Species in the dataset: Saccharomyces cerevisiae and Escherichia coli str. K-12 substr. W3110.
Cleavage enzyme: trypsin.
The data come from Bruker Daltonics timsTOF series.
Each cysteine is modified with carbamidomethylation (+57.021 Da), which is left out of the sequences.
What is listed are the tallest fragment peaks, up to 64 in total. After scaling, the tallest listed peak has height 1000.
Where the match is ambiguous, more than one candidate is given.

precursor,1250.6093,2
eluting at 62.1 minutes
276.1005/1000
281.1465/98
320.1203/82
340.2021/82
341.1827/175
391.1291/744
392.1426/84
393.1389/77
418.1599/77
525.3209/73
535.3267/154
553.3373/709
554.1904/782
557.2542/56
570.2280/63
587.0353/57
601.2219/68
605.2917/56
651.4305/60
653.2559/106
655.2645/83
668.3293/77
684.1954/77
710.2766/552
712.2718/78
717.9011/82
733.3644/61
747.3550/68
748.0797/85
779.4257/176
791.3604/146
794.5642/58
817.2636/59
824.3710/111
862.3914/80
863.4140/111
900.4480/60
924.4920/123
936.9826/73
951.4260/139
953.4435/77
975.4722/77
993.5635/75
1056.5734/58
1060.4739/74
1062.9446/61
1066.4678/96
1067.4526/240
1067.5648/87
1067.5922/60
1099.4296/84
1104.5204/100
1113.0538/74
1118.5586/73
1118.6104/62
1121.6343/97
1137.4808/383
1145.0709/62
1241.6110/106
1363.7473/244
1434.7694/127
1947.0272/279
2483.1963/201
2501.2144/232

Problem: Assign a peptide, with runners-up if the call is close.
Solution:
1. IVPAATPETLQEIADQLGVYDPC | 0.99

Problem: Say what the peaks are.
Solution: y2 = 276.1005, internal PAAT = 341.1827, y3 = 391.1291, b6-18 = 535.3267, b6 = 553.3373, y4 = 554.1904, y5 = 653.2559, y6 = 710.2766, b8 = 779.4257, y8 = 951.4260, b10 = 993.5635, y9 = 1066.4678, b11 = 1121.6343, y10 = 1137.4808, p-18(2+) = 1241.6110, b13 = 1363.7473, b14 = 1434.7694, b19 = 1947.0272

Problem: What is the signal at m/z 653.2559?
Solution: That peak, m/z 653.2559, is y5: the last 5 residues (VYDPC), charge 1+.

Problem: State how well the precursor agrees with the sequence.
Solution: Referenced to the computed m/z of 1250.6174, the error is -6.5 ppm.